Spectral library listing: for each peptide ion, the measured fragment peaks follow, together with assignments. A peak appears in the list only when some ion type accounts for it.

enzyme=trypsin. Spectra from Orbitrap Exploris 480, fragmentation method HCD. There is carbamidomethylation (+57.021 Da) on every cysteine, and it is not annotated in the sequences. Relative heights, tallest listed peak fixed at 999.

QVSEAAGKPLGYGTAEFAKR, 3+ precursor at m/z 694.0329
(120.080 330)(immonium F)  (136.075 258)(immonium Y)  (143.118 98)(int. LG-CO)  (171.113 166)(int. LG)  (175.118 467)(y(1))  (186.123 463)(int. GK)  (199.071 138)(int. SE-H2O)  (200.103 360)(int. AAG)  (200.138 760)(a(2))  (210.123 159)(b(2)-H2O)
(217.081 232)(int. SE)  (228.133 305)(b(2))  (257.159 146)(int. AGK)  (288.117 226)(int. SEA)  (298.137 140)(b(3)-NH3)  (315.167 94)(b(3))  (427.184 139)(b(4)-NH3)  (521.323 102)(y(4))  (650.367 107)(y(5))  (655.348 295)(y(12)++)
(688.027 236)(prec-H2O+++)  (719.389 107)(y(13)++)  (721.399 125)(y(6))  (747.902 102)(y(14)++)  (783.423 162)(y(15)++)  (818.939 169)(y(16)++)  (822.438 101)(y(7))  (879.465 306)(y(8))  (926.981 385)(y(18)++)  (1042.536 131)(y(9))
(1099.547 375)(y(10))  (1212.632 101)(y(11))  (1309.684 999)(y(12))
How sure: 99%

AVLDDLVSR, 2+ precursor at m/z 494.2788
(143.117 999)(a(2))  (158.092 31)(y(1)-NH3)  (171.112 403)(b(2))  (175.118 176)(y(1))  (185.164 93)(int. VL-CO)  (201.122 256)(int. LD-CO)  (213.158 37)(int. VL)  (229.117 94)(int. LD)  (245.123 49)(y(2)-NH3)  (262.150 76)(y(2))
(344.143 111)(int. LDD)  (361.217 82)(y(3))  (474.301 202)(y(4))  (589.327 322)(y(5))  (704.352 454)(y(6))  (799.427 33)(y(7)-H2O)  (817.435 734)(y(7))
How sure: 99%